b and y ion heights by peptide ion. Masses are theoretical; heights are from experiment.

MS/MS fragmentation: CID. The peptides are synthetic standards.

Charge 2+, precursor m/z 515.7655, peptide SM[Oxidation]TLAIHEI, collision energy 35
[235.0747, 383] "b2";
[256.1474, 7] "y4++";
[261.1445, 26] "y2";
[336.1224, 199] "b3";
[348.2080, 3] "y6++";
[398.2034, 673] "y3";
[449.2065, 285] "b4";
[450.2182, 367] "b8++";
[472.2495, 96] "y8++";
[511.2875, 1] "y4";
[520.2436, 11] "b5";
[582.3246, 700] "y5";
[633.3276, 209] "b6";
[695.4086, 352] "y6";
[770.3865, 87] "b7";
[796.4564, 999] "y7";
[899.4291, 58] "b8";
[943.4918, 1] "y8"

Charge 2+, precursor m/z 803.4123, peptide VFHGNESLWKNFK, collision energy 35
[247.1441, 10] "b2";
[294.1812, 64] "y2";
[384.2030, 139] "b3";
[386.1747, 3] "b7++";
[408.2242, 157] "y3";
[418.2449, 12] "y6++";
[441.2245, 32] "b4";
[526.2822, 22] "y8++";
[535.7563, 25] "b9++";
[536.3191, 155] "y4";
[555.2674, 9] "b5";
[583.3036, 10] "y9++";
[611.8144, 76] "y10++";
[680.3439, 999] "y11++";
[684.3100, 183] "b6";
[722.3984, 233] "y5";
[730.3595, 377] "b12++";
[753.8781, 197] "y12++";
[771.3420, 390] "b7";
[835.4825, 47] "y6";
[884.4261, 169] "b8";
[922.5145, 192] "y7";
[1051.5571, 98] "y8";
[1070.5054, 287] "b9";
[1165.6000, 137] "y9";
[1198.6003, 210] "b10";
[1222.6215, 529] "y10";
[1312.6433, 31] "b11";
[1359.6804, 52] "y11";
[1459.7117, 46] "b12"

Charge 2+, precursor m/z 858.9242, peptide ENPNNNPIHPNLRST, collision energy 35
[244.0928, 1] "b2";
[341.1456, 1] "b3";
[363.1987, 15] "y3";
[412.7223, 5] "y7++";
[455.1885, 6] "b4";
[469.2643, 2] "y8++";
[476.2827, 18] "y4";
[517.7907, 5] "y9++";
[564.2651, 4] "b10++";
[569.2314, 13] "b5";
[574.8122, 7] "y10++";
[590.3256, 20] "y5";
[621.2865, 4] "b11++";
[677.8286, 12] "b12++";
[683.2744, 36] "b6";
[687.3784, 999] "y6";
[737.3815, 626] "y13++";
[755.8791, 52] "b13++";
[780.3271, 9] "b7";
[794.4030, 150] "y14++";
[799.3951, 77] "b14++";
[824.4373, 391] "y7";
[893.4112, 49] "b8";
[937.5214, 22] "y8";
[1030.4701, 495] "b9";
[1034.5741, 298] "y9";
[1127.5228, 7] "b10";
[1148.6171, 63] "y10";
[1241.5658, 8] "b11";
[1262.6600, 24] "y11";
[1354.6498, 19] "b12";
[1376.7029, 10] "y12";
[1473.7557, 11] "y13";
[1597.7830, 1] "b14"

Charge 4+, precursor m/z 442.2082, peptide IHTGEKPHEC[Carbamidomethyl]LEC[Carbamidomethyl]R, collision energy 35
[168.0784, 4] "y2++";
[175.1190, 32] "y1";
[205.1133, 28] "b4++";
[232.5997, 18] "y3++";
[251.1503, 399] "b2";
[255.1414, 5] "b7+++";
[289.1418, 21] "y4++";
[335.1410, 709] "y7+++";
[335.1496, 709] "y2";
[343.8419, 85] "b9+++";
[352.1979, 42] "b3";
[367.4919, 35] "y8+++";
[369.1571, 96] "y5++";
[382.2085, 48] "b7++";
[397.1855, 281] "b10+++";
[409.2194, 58] "b4";
[433.6784, 468] "y6++";
[434.8802, 78] "b11+++";
[450.7379, 101] "b8++";
[453.2044, 7] "y10+++";
[464.1922, 734] "y3";
[472.2116, 125] "y11+++";
[477.8943, 143] "b12+++";
[502.2079, 34] "y7++";
[505.8941, 692] "y12+++";
[515.2593, 81] "b9++";
[531.2379, 20] "b13+++";
[538.2620, 127] "b5";
[550.7343, 411] "y8++";
[551.5804, 999] "y13+++";
[577.2762, 251] "y4";
[595.2746, 345] "b10++";
[614.7817, 30] "y9++";
[651.8166, 126] "b11++";
[666.3569, 11] "b6";
[707.8137, 45] "y11++";
[716.3379, 26] "b12++";
[737.3069, 59] "y5";
[758.3376, 35] "y12++";
[763.4097, 25] "b7";
[796.3532, 1] "b13++";
[866.3495, 25] "y6";
[1003.4084, 1] "y7"

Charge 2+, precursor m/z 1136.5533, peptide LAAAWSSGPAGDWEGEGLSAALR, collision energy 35
[327.2027, 17] "b4";
[359.2401, 63] "y3";
[430.2773, 88] "y4";
[513.2820, 168] "b5";
[517.3093, 326] "y5";
[600.3140, 88] "b6";
[630.3933, 78] "y6";
[652.3175, 51] "y12++";
[680.8282, 15] "y13++";
[687.3461, 443] "b7";
[687.4148, 443] "y7";
[716.3468, 48] "y14++";
[744.3675, 126] "b8";
[764.8732, 61] "y15++";
[793.3839, 47] "y16++";
[816.4574, 87] "y8";
[836.8999, 80] "y17++";
[841.4203, 58] "b9";
[873.4789, 817] "y9";
[880.4159, 145] "y18++";
[912.4574, 194] "b10";
[969.4789, 151] "b11";
[973.4556, 670] "y19++";
[1002.5214, 335] "y10";
[1008.9741, 278] "y20++";
[1044.4927, 289] "y21++";
[1080.0112, 117] "y22++";
[1084.5059, 335] "b12";
[1188.6007, 560] "y11";
[1270.5851, 147] "b13";
[1303.6277, 336] "y12";
[1360.6492, 745] "y13";
[1399.6277, 332] "b14";
[1431.6863, 111] "y14";
[1456.6492, 60] "b15";
[1528.7390, 999] "y15";
[1585.6918, 999] "b16";
[1585.7605, 999] "y16";
[1642.7133, 75] "b17";
[1672.7925, 724] "y17";
[1755.7972, 175] "b18";
[1759.8246, 759] "y18";
[1842.8293, 73] "b19";
[1913.8665, 101] "b20";
[1945.9039, 79] "y19";
[1984.9036, 71] "b21"

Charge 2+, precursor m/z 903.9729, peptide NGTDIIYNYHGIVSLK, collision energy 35
[347.2289, 94] "y3";
[388.1463, 75] "b4";
[446.2973, 133] "y4";
[501.2303, 70] "b5";
[559.3813, 58] "y5";
[596.2751, 58] "b10++";
[597.3193, 118] "y10++";
[614.3144, 122] "b6";
[616.4028, 208] "y6";
[624.7858, 23] "b11++";
[681.3279, 15] "b12++";
[710.4034, 212] "y12++";
[730.8621, 39] "b13++";
[753.4617, 308] "y7";
[767.9169, 95] "y13++";
[777.3777, 87] "b7";
[818.4407, 152] "y14++";
[830.9201, 136] "b15++";
[846.9514, 209] "y15++";
[916.5251, 190] "y8";
[1030.5680, 486] "y9";
[1054.4840, 76] "b9";
[1191.5430, 122] "b10";
[1193.6313, 999] "y10";
[1248.5643, 32] "b11";
[1306.7155, 568] "y11";
[1361.6484, 186] "b12";
[1419.7994, 86] "y12";
[1460.7168, 197] "b13";
[1534.8264, 42] "y13";
[1547.7489, 60] "b14";
[1635.8740, 4] "y14";
[1660.8330, 83] "b15";
[1692.8955, 4] "y15"

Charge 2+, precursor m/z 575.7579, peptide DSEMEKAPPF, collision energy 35
[166.0863, 1] "y1";
[203.0663, 13] "b2";
[263.1390, 177] "y2";
[280.1656, 1] "y5++";
[332.1089, 87] "b3";
[360.1918, 999] "y3";
[396.1656, 2] "b7++";
[410.2071, 10] "y7++";
[431.2289, 99] "y4";
[444.6920, 94] "b8++";
[463.1493, 77] "b4";
[474.7284, 64] "y8++";
[493.2184, 159] "b9++";
[518.2444, 22] "y9++";
[559.3239, 179] "y5";
[592.1919, 94] "b5";
[688.3665, 217] "y6";
[720.2869, 139] "b6";
[791.3240, 973] "b7";
[819.4069, 203] "y7";
[888.3768, 176] "b8";
[948.4495, 24] "y8";
[985.4295, 2] "b9";
[1035.4816, 1] "y9"

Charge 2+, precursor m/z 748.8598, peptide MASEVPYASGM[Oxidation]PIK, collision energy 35
[260.1969, 1] "y2";
[290.1169, 7] "b3";
[357.2496, 18] "y3";
[360.1915, 2] "y7++";
[419.1595, 31] "b4";
[441.7231, 1] "y8++";
[490.2495, 75] "y9++";
[504.2850, 8] "y4";
[518.2279, 208] "b5";
[539.7837, 14] "y10++";
[561.3065, 24] "y5";
[604.3050, 2] "y11++";
[615.2807, 9] "b6";
[648.3385, 79] "y6";
[683.3396, 5] "y13++";
[719.3756, 22] "y7";
[778.3440, 12] "b7";
[849.3811, 35] "b8";
[882.4390, 15] "y8";
[936.4131, 16] "b9";
[979.4918, 999] "y9";
[993.4346, 5] "b10";
[1078.5602, 57] "y10";
[1140.4700, 28] "b11";
[1207.6028, 6] "y11";
[1237.5228, 1] "b12";
[1294.6348, 15] "y12";
[1350.6068, 21] "b13";
[1365.6719, 1] "y13"

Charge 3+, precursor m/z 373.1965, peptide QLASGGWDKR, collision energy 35
[152.1106, 102] "y2++";
[175.1190, 30] "y1";
[209.6241, 7] "y3++";
[242.1499, 35] "b2";
[302.6637, 16] "y4++";
[303.2139, 52] "y2";
[313.1870, 8] "b3";
[331.1745, 70] "y5++";
[359.6852, 340] "y6++";
[400.2191, 3] "b4";
[403.2012, 484] "y7++";
[418.2408, 24] "y3";
[438.7198, 999] "y8++";
[457.2405, 4] "b5";
[472.2352, 13] "b9++";
[495.2618, 41] "y9++";
[514.2620, 3] "b6";
[604.3202, 3] "y4";
[661.3416, 2] "y5";
[718.3631, 1] "y6";
[805.3951, 1] "y7";
[815.3682, 7] "b8";
[876.4323, 1] "y8"